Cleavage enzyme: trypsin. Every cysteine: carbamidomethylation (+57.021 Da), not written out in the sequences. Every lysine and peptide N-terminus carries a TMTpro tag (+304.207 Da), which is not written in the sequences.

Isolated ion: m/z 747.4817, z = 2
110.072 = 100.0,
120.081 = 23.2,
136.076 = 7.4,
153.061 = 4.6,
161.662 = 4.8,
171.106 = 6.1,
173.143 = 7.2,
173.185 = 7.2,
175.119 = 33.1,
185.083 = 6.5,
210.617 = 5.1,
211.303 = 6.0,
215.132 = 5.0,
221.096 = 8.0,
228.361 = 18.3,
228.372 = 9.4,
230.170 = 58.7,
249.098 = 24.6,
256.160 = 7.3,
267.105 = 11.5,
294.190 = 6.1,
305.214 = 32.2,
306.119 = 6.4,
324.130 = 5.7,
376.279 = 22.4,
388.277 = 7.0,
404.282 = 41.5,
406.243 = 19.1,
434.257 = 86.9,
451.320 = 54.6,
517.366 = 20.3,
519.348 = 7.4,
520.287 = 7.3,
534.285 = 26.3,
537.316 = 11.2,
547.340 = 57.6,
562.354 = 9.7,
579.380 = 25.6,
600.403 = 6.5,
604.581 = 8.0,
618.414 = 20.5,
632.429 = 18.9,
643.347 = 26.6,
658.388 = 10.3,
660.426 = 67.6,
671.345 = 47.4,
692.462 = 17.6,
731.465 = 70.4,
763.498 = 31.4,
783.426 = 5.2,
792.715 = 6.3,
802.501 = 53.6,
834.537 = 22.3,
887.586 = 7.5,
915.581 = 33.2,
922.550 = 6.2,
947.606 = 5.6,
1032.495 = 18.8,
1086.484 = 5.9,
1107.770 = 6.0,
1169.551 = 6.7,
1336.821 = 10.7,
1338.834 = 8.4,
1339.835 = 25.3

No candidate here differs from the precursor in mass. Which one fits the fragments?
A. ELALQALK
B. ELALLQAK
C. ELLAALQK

Best fit: C
Matched b and y ions stand at 6 for A, 6 for B and 11 for C.

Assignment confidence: 99%
Peak annotations:
| m/z | ion |
|---|---|
| 305.214 | tag ion |
| 434.257 | b1 |
| 451.320 | y1 |
| 519.348 | a2 |
| 547.340 | b2 |
| 562.354 | y2-NH3 |
| 579.380 | y2 |
| 632.429 | a3 |
| 660.426 | b3 |
| 692.462 | y3 |
| 731.465 | b4 |
| 763.498 | y4 |
| 802.501 | b5 |
| 834.537 | y5 |
| 887.586 | a6 |
| 915.581 | b6 |